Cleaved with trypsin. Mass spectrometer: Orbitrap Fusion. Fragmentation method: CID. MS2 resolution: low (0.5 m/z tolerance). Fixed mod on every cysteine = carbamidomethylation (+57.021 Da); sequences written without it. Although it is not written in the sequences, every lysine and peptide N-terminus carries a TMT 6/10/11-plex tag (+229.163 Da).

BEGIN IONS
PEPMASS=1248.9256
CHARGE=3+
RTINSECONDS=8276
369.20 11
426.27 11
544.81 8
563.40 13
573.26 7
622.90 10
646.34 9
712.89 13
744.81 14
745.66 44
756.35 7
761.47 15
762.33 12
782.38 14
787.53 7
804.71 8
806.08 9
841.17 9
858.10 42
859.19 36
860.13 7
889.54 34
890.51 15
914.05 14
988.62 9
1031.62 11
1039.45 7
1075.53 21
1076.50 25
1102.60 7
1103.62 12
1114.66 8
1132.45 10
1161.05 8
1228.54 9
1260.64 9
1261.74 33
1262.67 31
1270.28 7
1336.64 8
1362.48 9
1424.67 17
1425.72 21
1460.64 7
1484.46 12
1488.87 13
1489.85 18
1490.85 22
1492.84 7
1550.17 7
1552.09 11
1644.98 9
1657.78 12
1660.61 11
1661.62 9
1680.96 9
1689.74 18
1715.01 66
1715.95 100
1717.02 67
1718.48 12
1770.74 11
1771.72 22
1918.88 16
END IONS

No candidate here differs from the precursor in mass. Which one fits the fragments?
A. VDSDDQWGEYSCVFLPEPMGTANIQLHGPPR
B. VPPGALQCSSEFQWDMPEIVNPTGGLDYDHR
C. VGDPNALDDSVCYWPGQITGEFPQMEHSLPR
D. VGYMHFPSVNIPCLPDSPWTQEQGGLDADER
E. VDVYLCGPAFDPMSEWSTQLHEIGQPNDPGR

Final answer: A, VDSDDQWGEYSCVFLPEPMGTANIQLHGPPR. b and y ion matches: 24 for A, 4 for B, 4 for C, 1 for D and 1 for E.

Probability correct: 99%
Peak identities: 369.20: y3; 426.27: y4; 563.40: y5; 646.34: b4; 712.89: b10^2; 745.66: y20^3; 756.35: b11^2; 761.47: b5; 787.53: y7-NH3; 804.71: y7; 858.10: y16^2; 889.54: b6; 890.51: b6 iso1; 1031.62: y9; 1075.53: b7; 1102.60: y10; 1114.66: b8-H2O; 1161.05: y21^2; 1261.74: b9; 1262.67: b9 iso1; 1424.67: b10; 1488.87: y14; 1492.84: y26^2; 1550.17: y27^2; 1660.61: b27^2; 1715.01: y16; 1770.74: b13